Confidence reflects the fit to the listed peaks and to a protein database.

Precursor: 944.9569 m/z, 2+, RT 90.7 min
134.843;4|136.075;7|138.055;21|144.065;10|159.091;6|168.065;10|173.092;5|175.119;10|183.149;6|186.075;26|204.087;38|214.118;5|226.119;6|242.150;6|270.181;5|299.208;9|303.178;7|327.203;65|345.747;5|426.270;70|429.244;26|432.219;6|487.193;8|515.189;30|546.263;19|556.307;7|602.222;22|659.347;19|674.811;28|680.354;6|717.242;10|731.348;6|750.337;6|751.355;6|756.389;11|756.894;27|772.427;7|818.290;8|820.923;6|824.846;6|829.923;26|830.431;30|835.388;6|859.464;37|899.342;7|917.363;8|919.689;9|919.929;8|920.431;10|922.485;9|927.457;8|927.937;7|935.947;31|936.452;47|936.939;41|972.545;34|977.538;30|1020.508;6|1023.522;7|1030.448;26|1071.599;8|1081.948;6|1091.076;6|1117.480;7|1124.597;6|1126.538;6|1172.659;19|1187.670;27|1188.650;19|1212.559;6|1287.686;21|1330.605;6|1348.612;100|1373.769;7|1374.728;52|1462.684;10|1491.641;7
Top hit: DDFHSDTVLSILNEQR [confident]
Modified residues: none; Formula: C80H125N23O30; Calculated monoisotopic mass: 1887.8963 Da; Precursor mass error: +1.6 ppm; Share of listed intensity explained: 41%; Protein: Zinc finger and BTB domain-containing protein 38 (ZBTB38, Q8NAP3); Precursor neutral mass: 1887.899 Da; Order taken from the database: none
Peak annotations: 175.119 = y1, 303.178 = y2, 432.219 = y3, 487.193 = a4, 515.189 = b4, 546.263 = y4, 602.222 = b5, 659.347 = y5, 717.242 = b6, 756.389 = y13²⁺, 772.427 = y6, 818.290 = b7, 820.923 = y14-H2O²⁺, 829.923 = y14²⁺, 830.431 = y14²⁺ M+1, 859.464 = y7, 899.342 = b8-H2O, 917.363 = b8, 935.947 = precursor-H2O²⁺, 936.452 = precursor-NH3²⁺, 972.545 = y8, 1030.448 = b9, 1071.599 = y9, 1117.480 = b10, 1172.659 = y10, 1212.559 = b11-H2O, 1287.686 = y11, 1374.728 = y12

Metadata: The sample analysed here came from Homo sapiens. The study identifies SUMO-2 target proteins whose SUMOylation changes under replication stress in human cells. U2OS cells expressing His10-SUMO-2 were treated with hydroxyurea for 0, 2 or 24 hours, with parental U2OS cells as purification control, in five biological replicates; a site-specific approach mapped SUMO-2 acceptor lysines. Conditions of this sample: strain: U2OS; treatment: hydroxyurea; time: 2 h; extract: His10-SUMO-2 conjugate purification (denaturing). Proteins were digested with trypsin. Fragmentation method: HCD.